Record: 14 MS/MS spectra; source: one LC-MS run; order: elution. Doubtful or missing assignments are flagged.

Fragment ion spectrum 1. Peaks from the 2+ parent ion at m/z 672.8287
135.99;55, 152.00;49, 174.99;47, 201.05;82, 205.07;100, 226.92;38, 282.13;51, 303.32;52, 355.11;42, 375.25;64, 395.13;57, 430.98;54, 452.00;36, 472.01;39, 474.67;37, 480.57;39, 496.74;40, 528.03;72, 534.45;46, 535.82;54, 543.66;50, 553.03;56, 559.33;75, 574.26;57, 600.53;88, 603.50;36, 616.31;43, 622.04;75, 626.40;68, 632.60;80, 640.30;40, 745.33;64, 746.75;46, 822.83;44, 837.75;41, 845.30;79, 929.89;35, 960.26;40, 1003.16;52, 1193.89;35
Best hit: DIAAEAQSQQQR
Match confidence: fairly high, 90%
Other contenders: -
Fragment assignments:
174.99,y1
201.05,a2
282.13,b3-H2O
430.98,y3
559.33,y4
845.30,y7

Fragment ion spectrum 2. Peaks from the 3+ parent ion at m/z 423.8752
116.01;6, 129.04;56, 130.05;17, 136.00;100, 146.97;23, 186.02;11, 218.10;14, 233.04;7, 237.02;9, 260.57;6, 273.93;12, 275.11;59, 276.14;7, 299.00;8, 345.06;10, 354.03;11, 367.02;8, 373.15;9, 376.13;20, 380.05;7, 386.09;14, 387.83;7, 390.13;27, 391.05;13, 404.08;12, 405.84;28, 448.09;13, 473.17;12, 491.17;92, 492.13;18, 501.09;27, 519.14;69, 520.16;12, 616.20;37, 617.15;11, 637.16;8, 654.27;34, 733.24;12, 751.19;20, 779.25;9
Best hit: AGKFDPYTDGAK
Match confidence: high, 99%
Other contenders: -
Fragment assignments:
129.04,b2 or y1-H2O
136.00,imm. Y
146.97,y1
218.10,y2
260.57,b5^2+
275.11,y3
373.15,y4-NH3
376.13,y7^2+ or a4
386.09,b4-H2O
390.13,y4
404.08,b4
473.17,y5-H2O
491.17,y5
492.13,y5 M+1
501.09,b5-H2O
519.14,b5
520.16,b5 M+1
616.20,b6
617.15,b6 M+1
654.27,y6
733.24,y7-H2O
751.19,y7
779.25,b7

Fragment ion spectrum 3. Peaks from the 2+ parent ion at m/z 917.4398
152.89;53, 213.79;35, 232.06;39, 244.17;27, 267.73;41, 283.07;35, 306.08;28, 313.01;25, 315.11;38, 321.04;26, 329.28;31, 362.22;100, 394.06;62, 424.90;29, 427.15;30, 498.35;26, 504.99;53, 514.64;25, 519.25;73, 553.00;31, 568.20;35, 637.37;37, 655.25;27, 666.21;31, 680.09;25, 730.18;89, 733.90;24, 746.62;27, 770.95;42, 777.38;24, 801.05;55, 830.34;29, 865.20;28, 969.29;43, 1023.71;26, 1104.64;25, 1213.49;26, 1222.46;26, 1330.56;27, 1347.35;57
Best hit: GQAAPGSQPAPAAPGAPSTSGG
Match confidence: fairly high, 90%
Other contenders: -
Fragment assignments:
321.04,y4
424.90,b5
504.99,y6
680.09,b8-NH3
730.18,y9
801.05,y10
865.20,b10
969.29,y12

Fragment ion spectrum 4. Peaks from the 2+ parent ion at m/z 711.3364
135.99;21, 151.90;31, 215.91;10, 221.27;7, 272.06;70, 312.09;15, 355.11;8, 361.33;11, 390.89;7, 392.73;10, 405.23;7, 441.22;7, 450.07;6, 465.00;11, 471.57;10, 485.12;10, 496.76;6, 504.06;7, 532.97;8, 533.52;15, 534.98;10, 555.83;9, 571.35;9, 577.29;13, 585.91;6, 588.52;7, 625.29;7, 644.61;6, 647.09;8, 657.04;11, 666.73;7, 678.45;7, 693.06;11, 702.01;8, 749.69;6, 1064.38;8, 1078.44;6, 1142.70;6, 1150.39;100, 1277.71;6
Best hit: SLAEDRSEFDPR
Match confidence: very low, 25%
Other contenders: LMVDEMEAEINK, very low, 10%
Fragment assignments for the first candidate:
272.06,y2 or b3
1150.39,y9

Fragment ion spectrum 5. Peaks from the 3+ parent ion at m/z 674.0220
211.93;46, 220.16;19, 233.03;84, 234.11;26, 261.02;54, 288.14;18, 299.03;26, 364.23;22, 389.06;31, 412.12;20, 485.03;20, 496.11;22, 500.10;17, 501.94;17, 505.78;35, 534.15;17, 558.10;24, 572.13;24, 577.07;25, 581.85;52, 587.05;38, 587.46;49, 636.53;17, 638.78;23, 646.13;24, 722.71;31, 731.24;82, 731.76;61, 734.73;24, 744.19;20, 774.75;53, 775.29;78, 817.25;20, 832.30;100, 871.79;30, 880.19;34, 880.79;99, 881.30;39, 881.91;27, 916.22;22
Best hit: IFPNSPEENFTQKVNKK
Match confidence: fairly high, 90%
Other contenders: -
Fragment assignments:
233.03,a2
261.02,b2
389.06,y3
505.78,b9-H2O^2+
587.46,y15^3+
636.53,y16^3+
638.78,b11^2+
731.24,y12^2+
775.29,y13^2+
832.30,y14^2+
880.79,y15^2+

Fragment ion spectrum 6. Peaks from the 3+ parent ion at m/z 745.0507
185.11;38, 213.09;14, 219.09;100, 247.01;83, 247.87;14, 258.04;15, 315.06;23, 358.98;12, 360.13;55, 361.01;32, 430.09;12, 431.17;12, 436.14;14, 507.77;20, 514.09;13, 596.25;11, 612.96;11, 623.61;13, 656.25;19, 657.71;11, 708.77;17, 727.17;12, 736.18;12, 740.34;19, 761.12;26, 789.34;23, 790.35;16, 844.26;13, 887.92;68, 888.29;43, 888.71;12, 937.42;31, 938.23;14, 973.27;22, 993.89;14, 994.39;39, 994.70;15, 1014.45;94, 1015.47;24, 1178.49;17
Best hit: FVLVSEDDQADPKTGSVVAQK
Match confidence: fairly high, 90%
Other contenders: -
Fragment assignments:
219.09,a2
247.01,b2
258.04,y2-NH3
360.13,b3
507.77,y10^2+
789.34,y8
844.26,y16^2+
887.92,y17^2+
937.42,y18^2+
994.39,y19^2+
1014.45,y10
1015.47,y10 M+1

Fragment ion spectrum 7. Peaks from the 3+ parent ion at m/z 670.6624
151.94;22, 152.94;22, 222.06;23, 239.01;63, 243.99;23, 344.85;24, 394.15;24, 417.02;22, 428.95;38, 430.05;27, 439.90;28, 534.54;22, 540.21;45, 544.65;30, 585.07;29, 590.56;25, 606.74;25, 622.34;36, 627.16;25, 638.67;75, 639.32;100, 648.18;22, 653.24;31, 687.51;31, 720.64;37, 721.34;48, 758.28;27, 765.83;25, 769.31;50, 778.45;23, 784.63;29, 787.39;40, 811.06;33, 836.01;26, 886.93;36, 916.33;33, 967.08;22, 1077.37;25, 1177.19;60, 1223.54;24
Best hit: THFADGGTFDQIYQPGKK
Match confidence: fairly high, 90%
Other contenders: -
Fragment assignments:
239.01,b2
394.15,b8^2+
417.02,y7^2+
428.95,y4
769.31,b8-H2O
787.39,b8
886.93,y16^2+
1177.19,b11
1223.54,y10

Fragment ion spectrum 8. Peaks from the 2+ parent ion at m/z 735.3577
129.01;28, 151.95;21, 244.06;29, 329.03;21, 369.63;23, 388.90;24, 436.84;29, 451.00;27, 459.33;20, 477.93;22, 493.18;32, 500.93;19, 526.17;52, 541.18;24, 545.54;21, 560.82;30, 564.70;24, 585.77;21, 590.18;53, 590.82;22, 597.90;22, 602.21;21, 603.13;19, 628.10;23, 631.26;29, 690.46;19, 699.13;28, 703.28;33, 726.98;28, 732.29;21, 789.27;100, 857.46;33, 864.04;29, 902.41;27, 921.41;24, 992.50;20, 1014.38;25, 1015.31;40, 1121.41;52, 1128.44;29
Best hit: NSFEAAFLPAM[+15.9949]QK
Match confidence: high, 99%
Other contenders: -
Fragment assignments:
129.01,y1-H2O
493.18,y4
590.18,y5
602.21,b6-H2O
703.28,y6
921.41,y8
992.50,y9
1121.41,y10

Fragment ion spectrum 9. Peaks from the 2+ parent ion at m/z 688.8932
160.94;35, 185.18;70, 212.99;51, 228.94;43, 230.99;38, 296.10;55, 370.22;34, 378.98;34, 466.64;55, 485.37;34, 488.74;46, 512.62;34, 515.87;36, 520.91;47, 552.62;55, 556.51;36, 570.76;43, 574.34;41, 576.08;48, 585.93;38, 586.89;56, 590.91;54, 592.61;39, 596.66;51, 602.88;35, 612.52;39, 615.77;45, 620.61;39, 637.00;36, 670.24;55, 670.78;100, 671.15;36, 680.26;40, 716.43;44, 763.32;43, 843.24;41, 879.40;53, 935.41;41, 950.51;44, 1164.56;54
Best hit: IVTLAYLEPTTR
Match confidence: fairly high, 90%
Other contenders: -
Fragment assignments:
185.18,a2
212.99,b2
296.10,b3-H2O
680.26,parent-H2O^2+
716.43,y6
879.40,y7
950.51,y8
1164.56,y10

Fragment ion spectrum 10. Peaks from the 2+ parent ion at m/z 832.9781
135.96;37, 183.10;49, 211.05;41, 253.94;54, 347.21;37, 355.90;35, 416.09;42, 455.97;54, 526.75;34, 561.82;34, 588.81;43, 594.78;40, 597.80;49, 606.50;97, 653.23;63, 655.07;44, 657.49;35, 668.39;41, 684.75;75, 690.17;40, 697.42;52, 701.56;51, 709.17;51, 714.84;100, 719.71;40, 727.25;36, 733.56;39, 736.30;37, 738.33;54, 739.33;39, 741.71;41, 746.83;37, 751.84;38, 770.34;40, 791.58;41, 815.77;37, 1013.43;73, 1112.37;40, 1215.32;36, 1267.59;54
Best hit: IETPLVELDAPVIAGK
Match confidence: low, 60%
Other contenders: -
Fragment assignments:
653.23,b6
655.07,y7
770.34,y8

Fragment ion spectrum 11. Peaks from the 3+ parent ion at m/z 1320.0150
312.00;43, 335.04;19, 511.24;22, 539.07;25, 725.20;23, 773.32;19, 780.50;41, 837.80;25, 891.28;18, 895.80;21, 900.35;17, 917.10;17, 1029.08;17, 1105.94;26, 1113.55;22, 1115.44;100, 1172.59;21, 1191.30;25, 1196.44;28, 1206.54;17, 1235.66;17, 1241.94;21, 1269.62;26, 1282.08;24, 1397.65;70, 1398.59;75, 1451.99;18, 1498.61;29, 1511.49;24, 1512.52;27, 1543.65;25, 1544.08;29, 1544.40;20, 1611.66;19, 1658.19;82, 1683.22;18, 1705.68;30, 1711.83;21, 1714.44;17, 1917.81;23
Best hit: GIYPVDGAVALDGEPLPAEHM[+15.9949]VVLTPGQPATLTATTPSR
Match confidence: low, 60%
Other contenders: -
Fragment assignments:
773.32,b8
1115.44,y11
1196.44,y23^2+
1397.65,y14
1398.59,y14 M+1
1451.99,y28^2+
1498.61,y15
1544.08,y30^2+
1611.66,y16
1705.68,y34-H2O^2+

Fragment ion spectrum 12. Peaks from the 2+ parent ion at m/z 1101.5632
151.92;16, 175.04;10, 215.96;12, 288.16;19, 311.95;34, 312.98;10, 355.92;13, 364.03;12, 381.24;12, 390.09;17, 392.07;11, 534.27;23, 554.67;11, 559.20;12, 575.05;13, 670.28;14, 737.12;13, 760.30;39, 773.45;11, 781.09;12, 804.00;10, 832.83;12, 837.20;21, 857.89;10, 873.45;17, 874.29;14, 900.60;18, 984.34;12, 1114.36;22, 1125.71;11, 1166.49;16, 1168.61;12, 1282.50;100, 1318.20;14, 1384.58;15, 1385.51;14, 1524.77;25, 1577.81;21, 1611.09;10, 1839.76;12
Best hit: SYLSQVNGAPALQLPEPFDR
Match confidence: fairly high, 90%
Other contenders: -
Fragment assignments:
175.04,y1
364.03,b3
534.27,y4
760.30,y6
873.45,y7
984.34,y8-NH3
1114.36,y9
1168.61,y10-NH3
1282.50,y11
1524.77,y14

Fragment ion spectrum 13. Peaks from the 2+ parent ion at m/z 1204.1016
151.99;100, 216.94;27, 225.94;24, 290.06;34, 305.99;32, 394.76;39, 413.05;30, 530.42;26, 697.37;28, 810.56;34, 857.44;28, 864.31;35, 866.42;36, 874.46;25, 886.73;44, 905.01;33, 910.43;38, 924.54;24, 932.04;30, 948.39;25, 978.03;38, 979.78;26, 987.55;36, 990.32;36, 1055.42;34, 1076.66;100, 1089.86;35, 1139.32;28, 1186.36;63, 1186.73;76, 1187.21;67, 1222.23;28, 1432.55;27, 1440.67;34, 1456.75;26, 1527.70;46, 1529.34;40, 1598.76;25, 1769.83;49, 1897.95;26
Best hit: GTM[+15.9949]VSFGNASGPVPPFDLSVLGNK
Match confidence: low, 60%
Other contenders: -
Fragment assignments:
305.99,b3
530.42,y5
810.56,b8
864.31,b9-NH3
1089.86,y10
1186.73,y11
1897.95,y19-H2O

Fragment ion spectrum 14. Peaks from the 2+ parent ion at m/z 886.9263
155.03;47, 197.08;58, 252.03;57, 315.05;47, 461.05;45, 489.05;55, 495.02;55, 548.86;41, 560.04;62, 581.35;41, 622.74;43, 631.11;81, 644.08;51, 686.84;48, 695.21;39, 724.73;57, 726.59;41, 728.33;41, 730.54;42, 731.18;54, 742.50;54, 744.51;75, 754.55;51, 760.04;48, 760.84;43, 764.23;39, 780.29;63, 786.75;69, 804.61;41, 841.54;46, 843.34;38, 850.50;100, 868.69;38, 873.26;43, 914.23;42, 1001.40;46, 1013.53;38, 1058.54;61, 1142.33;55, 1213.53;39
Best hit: [-17.0265]-QDDFAAEVAAQVAAAQKG
Match confidence: fairly high, 90%
Other contenders: -
Fragment assignments:
489.05,b4
560.04,b5
631.11,b6
644.08,y7
760.04,b7
843.34,y9
914.23,y10
1001.40,b10
1013.53,y11
1142.33,y12
1213.53,y13

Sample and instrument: Source organism: Cupriavidus necator H16. Cupriavidus necator was grown in bioreactors on different H2:CO2 gas ratios (1:1, 3:1, 8:1) to study single cell protein and PHB production. Cell pellets were sampled on days 0, 1 and 7 for label-free proteomics to compare protein expression across gas ratios and time. The sample: strain: H16 (ATCC 17699); material: cell pellet; medium: defined minimal medium DSM 55 modified. Proteins were digested with trypsin. Data were collected on Orbitrap Fusion Lumos. Expect fragment mass errors of up to 0.5 m/z.